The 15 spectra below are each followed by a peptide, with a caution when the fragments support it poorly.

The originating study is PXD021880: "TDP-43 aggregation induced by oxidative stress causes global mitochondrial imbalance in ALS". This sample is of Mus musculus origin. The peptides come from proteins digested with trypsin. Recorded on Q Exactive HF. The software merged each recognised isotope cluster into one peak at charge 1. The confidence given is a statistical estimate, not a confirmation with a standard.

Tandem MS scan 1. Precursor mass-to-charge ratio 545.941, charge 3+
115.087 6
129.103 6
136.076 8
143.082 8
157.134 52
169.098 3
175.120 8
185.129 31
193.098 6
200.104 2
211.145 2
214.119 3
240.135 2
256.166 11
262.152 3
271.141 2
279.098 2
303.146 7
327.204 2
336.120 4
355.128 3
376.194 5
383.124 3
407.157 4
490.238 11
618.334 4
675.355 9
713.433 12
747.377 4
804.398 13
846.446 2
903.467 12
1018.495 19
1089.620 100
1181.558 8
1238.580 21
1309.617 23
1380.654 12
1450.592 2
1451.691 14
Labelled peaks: y1 +R at 175.120, y2 +S at 262.152, y3 +N at 376.194, y4 +N at 490.238, y5 +K(cam) at 675.355, y6 +E at 804.398, y7 +V at 903.467, y8 +D at 1018.495, y9 +Y at 1181.558, y10 +G at 1238.580, y11 +A at 1309.617, y12 +A at 1380.654, y13 +A at 1451.691, b2 +AL at 185.129, b3 +A at 256.166, b4 +A at 327.204, a2 at 157.134, internal-AA-28 at 115.087, internal-AA at 143.082, internal-AAG at 200.104, internal-AAA at 214.119, internal-AAAG at 271.141, internal-YD at 279.098, internal-GYD at 336.120, internal-AGYD at 407.157, imm. Y at 136.076
Likeliest peptide: ALAAAGYDVEK(cam)NNSR (prob. 55%); alternatively ALAAAGYDVE(cam)KNNSR (prob. 15%); alternatively something else (prob. 30%)
Too few site-determining ions to place the modification firmly.

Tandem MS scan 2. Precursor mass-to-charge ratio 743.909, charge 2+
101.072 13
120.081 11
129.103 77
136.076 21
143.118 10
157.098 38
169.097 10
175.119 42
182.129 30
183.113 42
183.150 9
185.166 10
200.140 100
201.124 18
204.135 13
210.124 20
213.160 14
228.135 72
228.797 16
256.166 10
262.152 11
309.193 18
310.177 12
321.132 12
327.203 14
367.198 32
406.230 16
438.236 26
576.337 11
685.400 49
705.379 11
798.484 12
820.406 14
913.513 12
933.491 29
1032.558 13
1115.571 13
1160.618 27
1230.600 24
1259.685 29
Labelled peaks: no ion series assigned
Likeliest peptide: none found

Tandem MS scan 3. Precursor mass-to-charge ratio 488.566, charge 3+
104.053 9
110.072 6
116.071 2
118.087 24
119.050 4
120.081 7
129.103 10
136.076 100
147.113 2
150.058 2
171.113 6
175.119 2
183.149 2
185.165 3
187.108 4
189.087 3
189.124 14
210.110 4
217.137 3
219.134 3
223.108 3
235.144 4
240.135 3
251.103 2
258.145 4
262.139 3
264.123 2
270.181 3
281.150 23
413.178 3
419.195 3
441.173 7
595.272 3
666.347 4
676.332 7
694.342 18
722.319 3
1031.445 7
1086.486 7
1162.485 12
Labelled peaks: y2 +VA at 189.124, b2 +ST at 189.087, b4 +DH at 441.173, b9 at 1031.445, b10 +M at 1162.485, y2-18 at 171.113, a4 at 413.178, internal-YS-28 at 223.108, internal-YS at 251.103, internal-PKYSDM at 722.319, imm. M at 104.053, imm. H at 110.072, imm. Y at 136.076
Likeliest peptide: STDHPKYSDMIVA (prob. 80%); alternatively something else (prob. 20%)

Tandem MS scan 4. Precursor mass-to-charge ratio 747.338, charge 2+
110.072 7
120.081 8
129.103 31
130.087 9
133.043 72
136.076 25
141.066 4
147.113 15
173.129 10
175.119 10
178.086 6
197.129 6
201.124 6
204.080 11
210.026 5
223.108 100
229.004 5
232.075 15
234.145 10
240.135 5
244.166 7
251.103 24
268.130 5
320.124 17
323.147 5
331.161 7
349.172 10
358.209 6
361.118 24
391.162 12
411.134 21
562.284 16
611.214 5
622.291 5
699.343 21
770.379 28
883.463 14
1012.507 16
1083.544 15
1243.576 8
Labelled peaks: y1 +K at 147.113, y2 +S at 234.145, y3 +S(fo) at 349.172, y5 +NV at 562.284, y6 +H at 699.343, y7 +A at 770.379, y8 +I at 883.463, y9 +E at 1012.507, y10 +A at 1083.544, y11 +C(cam) at 1243.576, y11(2+) at 622.291, b2 +SY at 251.103, b3 +C(cam) at 411.134, b5 +AE at 611.214, y1-18 at 129.103, y1-17 at 130.087, y3-18 at 331.161, a2 at 223.108, internal-C(cam)A-28 at 204.080, internal-C(cam)A at 232.075, internal-AHN at 323.147, internal-C(cam)AE at 361.118, imm. H at 110.072, imm. C(cam) at 133.043, imm. Y at 136.076
Likeliest peptide: SYC(cam)AEIAHNVS(fo)SK (prob. 85%); alternatively something else (prob. 15%)

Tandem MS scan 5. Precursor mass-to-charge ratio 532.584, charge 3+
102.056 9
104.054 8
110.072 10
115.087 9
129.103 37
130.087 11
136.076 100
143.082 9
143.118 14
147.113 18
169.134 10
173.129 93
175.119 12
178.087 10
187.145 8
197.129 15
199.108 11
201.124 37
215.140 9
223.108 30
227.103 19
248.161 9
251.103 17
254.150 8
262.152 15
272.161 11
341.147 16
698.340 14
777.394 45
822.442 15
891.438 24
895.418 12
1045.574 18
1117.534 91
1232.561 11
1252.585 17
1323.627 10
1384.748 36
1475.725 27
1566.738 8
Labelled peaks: y1 +K at 147.113, y6 at 777.394, y7 +N at 891.438, y9 +PE at 1117.534, y10 +D at 1232.561, b2 +YS at 251.103, y1-18 at 129.103, y1-17 at 130.087, a2 at 223.108, internal-PEN at 341.147, imm. E at 102.056, imm. Y at 136.076
Likeliest peptide: YSLDPENPTK(cam)SC(cam)K (prob. 70%); alternatively something else (prob. 30%)

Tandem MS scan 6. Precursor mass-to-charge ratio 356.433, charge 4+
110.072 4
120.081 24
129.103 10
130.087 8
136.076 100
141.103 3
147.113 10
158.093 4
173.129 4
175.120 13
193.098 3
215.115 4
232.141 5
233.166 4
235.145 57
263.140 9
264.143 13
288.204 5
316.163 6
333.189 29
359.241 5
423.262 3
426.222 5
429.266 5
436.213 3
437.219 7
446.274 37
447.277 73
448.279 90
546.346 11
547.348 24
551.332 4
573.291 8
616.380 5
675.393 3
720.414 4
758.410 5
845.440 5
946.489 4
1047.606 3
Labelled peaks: y1 +R at 175.120, y2 +G at 232.141, y4 +GH at 426.222, y5 +F at 573.291, y6 +K(cam) at 758.410, y7 +S at 845.440, y8 +T at 946.489, y1-17 at 158.093, y2-17 at 215.115, a2 at 233.166, imm. H at 110.072, imm. F at 120.081
Likeliest peptide: FIDTTSK(cam)FGHGR (prob. 40%); alternatively something else (prob. 60%)

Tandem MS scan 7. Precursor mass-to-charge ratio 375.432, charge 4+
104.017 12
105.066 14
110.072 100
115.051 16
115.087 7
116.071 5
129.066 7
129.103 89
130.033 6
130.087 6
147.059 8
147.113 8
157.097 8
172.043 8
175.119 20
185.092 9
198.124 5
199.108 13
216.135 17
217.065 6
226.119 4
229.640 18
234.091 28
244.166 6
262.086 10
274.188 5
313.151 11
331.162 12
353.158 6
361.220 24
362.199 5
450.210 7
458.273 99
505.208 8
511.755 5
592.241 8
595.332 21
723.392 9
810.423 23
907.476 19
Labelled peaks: y1 +R at 175.119, y2 +V at 274.188, y3 +S at 361.220, y4 +P at 458.273, y4(2+) at 229.640, y5 +H at 595.332, y7 +GA at 723.392, y7(2+) at 362.199, y8 +S at 810.423, y9 +P at 907.476, y10(2+) +D at 511.755, b2 +SC(pam) at 262.086, b5 +SKD at 592.241, a2 at 234.091, internal-GA at 129.066, internal-PS-28 at 157.097, internal-PS at 185.092, internal-SK-18 at 198.124, internal-SK at 216.135, internal-PSGA at 313.151, internal-SKD at 331.162, internal-SGAH at 353.158, internal-PSGAH at 450.210, internal-C(pam)SKD at 505.208, imm. H at 110.072
Likeliest peptide: SC(pam)SKDPSGAHPSVR (prob. 75%); alternatively something else (prob. 25%)

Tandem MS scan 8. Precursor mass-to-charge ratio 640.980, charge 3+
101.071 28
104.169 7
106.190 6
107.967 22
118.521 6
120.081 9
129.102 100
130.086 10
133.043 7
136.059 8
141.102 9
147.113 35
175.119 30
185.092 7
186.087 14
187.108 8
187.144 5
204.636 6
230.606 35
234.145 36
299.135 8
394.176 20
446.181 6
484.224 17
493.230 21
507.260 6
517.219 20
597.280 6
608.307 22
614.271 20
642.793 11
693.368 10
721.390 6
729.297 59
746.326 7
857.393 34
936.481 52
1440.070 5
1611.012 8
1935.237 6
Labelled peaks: no ion series assigned
Likeliest peptide: unidentified

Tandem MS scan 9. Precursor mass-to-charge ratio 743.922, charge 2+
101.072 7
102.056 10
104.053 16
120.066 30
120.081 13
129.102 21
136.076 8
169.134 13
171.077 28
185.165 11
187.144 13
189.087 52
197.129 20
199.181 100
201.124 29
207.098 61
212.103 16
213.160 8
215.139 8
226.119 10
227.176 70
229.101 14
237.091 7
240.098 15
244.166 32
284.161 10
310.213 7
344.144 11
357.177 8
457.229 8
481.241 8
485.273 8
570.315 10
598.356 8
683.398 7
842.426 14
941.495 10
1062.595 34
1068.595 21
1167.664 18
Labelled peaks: y1 +T at 120.066, y2 +S at 207.098, b2 +II at 227.176, b5 +VDE at 570.315, b6 +L at 683.398, b9 +KQE at 1068.595, b10 +V at 1167.664, y1-18 at 102.056, y2-18 at 189.087, a2 at 199.181, internal-IV-28 at 185.165, internal-IS at 201.124, internal-IV at 213.160, internal-VDE at 344.144, internal-QEV at 357.177, internal-IVDE at 457.229, internal-KQEV at 485.273, imm. Q at 101.072
Likeliest peptide: IIVDELKQEVIST (prob. 99%)
Cleavage: one end was not made by the enzyme

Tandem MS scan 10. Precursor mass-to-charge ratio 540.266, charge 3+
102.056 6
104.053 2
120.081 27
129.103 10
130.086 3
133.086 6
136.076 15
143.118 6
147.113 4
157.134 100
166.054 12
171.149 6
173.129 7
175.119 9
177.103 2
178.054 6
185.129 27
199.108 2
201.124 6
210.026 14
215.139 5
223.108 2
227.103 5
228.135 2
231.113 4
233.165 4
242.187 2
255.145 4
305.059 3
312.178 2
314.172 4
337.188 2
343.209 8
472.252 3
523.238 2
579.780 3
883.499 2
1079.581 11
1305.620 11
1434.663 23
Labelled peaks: y1 +R at 175.119, y3 +AP at 343.209, y4 +E at 472.252, y9(2+) at 523.238, y10(2+) +L at 579.780, y11 +F at 1305.620, y12 +E at 1434.663, b2 +AI at 185.129, b3 +E at 314.172, y2-17 at 255.145, a2 at 157.134, internal-LN at 228.135, imm. E at 102.056, imm. F at 120.081
Likeliest peptide: AIEFLNNPPEEAPR with a sodium ion in place of a proton (+21.982 Da); the site is not settled (prob. 90%)

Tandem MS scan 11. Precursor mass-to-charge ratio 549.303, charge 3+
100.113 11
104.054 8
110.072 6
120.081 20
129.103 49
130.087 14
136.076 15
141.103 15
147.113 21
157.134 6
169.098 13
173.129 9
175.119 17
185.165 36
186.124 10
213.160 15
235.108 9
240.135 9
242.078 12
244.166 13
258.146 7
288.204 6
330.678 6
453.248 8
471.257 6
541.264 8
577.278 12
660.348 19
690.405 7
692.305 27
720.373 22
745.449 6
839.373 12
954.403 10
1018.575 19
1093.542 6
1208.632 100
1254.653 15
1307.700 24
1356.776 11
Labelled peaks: y1 +K at 147.113, y7 at 720.373, b4 at 471.257, y1-18 at 129.103, y1-17 at 130.087, y2-17 at 258.146, b4-18 at 453.248, b12-18 at 1254.653, imm. M at 104.054
Likeliest peptide: K(cam)GDIVDIKGMGTVQK (prob. 15%); alternatively KGDIVDIK(cam)GMGTVQK (prob. 10%); alternatively KGD(cam)IVDIKGMGTVQK (prob. 5%); alternatively something else (prob. 70%)
Too few site-determining ions to place the modification firmly.

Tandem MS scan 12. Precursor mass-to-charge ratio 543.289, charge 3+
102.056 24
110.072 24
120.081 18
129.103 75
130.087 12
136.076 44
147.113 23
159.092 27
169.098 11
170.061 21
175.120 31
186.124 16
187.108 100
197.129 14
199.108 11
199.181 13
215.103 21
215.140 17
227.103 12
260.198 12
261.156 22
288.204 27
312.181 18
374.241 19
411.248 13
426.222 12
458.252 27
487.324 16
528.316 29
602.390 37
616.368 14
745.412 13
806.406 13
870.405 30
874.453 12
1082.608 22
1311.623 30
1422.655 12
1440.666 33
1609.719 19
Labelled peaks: y1 +K at 147.113, y2 +N at 261.156, y3 +L at 374.241, y4 +I at 487.324, y5 +E at 616.368, y6 +E at 745.412, y7 +E at 874.453, b5 at 528.316, y1-18 at 129.103, y1-17 at 130.087, imm. E at 102.056
Likeliest peptide: GAK(cam)LTPEEEEILNK (prob. 40%); alternatively (cam)-GAKLTPEEEEILNK (prob. 35%); alternatively something else (prob. 25%)
Too few site-determining ions to place the modification firmly.

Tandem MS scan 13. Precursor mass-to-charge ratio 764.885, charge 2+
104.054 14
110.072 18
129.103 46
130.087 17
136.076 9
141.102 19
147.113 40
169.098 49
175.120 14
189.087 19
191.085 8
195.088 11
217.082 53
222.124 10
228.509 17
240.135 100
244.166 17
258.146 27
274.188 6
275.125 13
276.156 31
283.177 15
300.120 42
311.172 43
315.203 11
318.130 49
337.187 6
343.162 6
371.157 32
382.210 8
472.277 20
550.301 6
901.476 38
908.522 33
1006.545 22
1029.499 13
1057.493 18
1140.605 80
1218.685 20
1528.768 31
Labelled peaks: no ion series assigned
Likeliest peptide: no peptide assigned

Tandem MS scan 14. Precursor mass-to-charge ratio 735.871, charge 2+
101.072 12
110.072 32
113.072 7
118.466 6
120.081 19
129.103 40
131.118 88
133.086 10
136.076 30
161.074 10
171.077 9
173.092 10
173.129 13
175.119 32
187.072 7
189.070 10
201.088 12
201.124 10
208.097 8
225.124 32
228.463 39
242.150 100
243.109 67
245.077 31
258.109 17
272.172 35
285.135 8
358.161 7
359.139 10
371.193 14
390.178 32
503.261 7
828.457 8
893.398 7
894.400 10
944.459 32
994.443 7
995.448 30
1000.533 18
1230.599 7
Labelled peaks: y2 +HS at 243.109, y3 +F at 390.178, y4 +L at 503.261, y9 at 944.459, b2 +IQ at 242.150, b3 +E at 371.193, b2-17 at 225.124, imm. Q at 101.072, imm. H at 110.072, imm. F at 120.081
Likeliest peptide: IQEGVGNGNVLFHS (prob. 90%)
Cleavage: one end was not made by the enzyme

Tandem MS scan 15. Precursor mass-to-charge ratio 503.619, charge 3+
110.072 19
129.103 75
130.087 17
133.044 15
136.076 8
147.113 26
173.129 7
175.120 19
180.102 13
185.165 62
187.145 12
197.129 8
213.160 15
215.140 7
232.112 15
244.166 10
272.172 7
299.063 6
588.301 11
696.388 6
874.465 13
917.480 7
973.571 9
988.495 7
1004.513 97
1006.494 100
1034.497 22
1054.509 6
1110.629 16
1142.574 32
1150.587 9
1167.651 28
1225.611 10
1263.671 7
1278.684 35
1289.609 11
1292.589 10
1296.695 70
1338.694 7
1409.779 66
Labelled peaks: y1 +K at 147.113, y8 at 973.571, y9 +H at 1110.629, y10 +G at 1167.651, y11 +E at 1296.695, y12 +L at 1409.779, b2 +VL at 213.160, y1-18 at 129.103, y1-17 at 130.087, y11-18 at 1278.684, y12-18(2+) at 696.388, a2 at 185.165, imm. H at 110.072
Likeliest peptide: VLEGHAEK(cam)EALKK (prob. 20%); alternatively VLEGHAEKEALK(cam)K (prob. 15%); alternatively VLEGHAEKE(cam)ALKK (prob. 15%); alternatively VLEGHAE(cam)KEALKK (prob. 15%); alternatively something else (prob. 35%)
Too few site-determining ions to place the modification firmly.